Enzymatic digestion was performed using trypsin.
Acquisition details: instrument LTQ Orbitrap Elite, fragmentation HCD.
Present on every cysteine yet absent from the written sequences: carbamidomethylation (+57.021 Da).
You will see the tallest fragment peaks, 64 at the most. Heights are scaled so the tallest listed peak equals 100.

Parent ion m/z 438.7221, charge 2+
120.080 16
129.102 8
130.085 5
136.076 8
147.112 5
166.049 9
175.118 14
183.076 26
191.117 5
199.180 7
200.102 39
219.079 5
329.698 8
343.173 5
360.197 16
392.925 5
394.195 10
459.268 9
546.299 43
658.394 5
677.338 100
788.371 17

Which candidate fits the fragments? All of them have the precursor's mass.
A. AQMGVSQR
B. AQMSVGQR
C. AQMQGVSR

Best fit: B
Matched b and y fragment ions: 4 for A, 6 for B and 4 for C.

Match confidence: 0.99
Annotation:
175.12,y1
360.20,y3
459.27,y4
546.30,y5
677.34,y6
200.10,b2
343.17,y3-NH3
788.37,y7-NH3
394.20,y7-H2O++
183.08,b2-NH3
219.08,internal MS